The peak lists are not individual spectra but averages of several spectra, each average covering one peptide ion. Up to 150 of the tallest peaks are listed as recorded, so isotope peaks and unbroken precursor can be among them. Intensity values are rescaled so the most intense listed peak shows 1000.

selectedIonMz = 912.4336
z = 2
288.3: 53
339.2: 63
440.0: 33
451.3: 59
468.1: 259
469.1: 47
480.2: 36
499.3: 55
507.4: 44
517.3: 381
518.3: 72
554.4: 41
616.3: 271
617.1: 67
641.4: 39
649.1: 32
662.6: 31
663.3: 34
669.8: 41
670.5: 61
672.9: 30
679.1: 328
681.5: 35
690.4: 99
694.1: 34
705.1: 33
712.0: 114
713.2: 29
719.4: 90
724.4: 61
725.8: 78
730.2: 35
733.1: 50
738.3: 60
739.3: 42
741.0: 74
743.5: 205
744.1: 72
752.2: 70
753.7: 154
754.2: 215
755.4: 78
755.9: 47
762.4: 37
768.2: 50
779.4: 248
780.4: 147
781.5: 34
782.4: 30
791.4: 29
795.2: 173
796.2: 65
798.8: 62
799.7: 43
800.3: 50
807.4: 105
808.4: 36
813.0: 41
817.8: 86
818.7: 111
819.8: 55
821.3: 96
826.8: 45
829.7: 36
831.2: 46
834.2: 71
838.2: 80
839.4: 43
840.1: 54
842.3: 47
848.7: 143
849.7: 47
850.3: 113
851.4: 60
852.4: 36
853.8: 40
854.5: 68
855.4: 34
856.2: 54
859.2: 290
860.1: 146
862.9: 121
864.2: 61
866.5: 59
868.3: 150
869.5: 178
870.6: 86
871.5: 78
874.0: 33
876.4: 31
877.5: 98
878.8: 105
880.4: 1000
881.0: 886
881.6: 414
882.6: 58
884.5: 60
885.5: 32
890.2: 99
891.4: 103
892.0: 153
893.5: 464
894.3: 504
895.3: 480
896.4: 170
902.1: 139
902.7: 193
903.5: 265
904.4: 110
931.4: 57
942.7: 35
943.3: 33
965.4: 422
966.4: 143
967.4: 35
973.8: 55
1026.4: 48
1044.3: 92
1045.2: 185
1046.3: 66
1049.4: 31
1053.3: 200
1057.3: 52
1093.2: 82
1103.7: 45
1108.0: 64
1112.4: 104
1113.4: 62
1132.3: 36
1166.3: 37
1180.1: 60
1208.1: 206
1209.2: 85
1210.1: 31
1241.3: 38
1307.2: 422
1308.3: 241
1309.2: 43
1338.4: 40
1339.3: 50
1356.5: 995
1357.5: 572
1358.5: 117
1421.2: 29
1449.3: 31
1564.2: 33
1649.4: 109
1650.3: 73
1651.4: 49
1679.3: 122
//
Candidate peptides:
1) Q[Gln->pyro-Glu]NLEPFFDAYVNDLR: 98%
Modifications: cyclisation to pyroglutamate on Q1
Calculated mass: 1822.8526 Da
Matched intensity: 36%
Protein match: Keratin, type II cytoskeletal 75 (Krt75, Q6IG05)
Location: 185-199
Taxon: Rattus norvegicus
Stretches of unproven order: Q1-L3, P5-F6, N12-L14
Marked peaks: 440.0 [a4+], 468.1 [b4+], 469.1 [b4+ M+1], 517.3 [y4+], 518.3 [y4+ M+1], 616.3 [y5+], 679.1 [y11++], 694.1 [b6-H2O+], 712.0 [b6+], 743.5 [y12++], 779.4 [y6+], 780.4 [y6+ M+1], 842.3 [b7-NH3+], 850.3 [y7+], 851.4 [y7+ M+1], 859.2 [b7+], 860.1 [b7+ M+1], 903.5 [precursor-H2O++], 965.4 [y8+], 966.4 [y8+ M+1], 1045.2 [b9+], 1046.3 [b9+ M+1], 1112.4 [y9+], 1113.4 [y9+ M+1], 1307.2 [b11+], 1308.3 [b11+ M+1], 1356.5 [y11+], 1357.5 [y11+ M+1], 1649.4 [b14+], 1650.3 [b14+ M+1]

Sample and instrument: Taxon: Rattus norvegicus. Fragmentation mode: CID. Fragment m/z values are accurate only to about 0.5.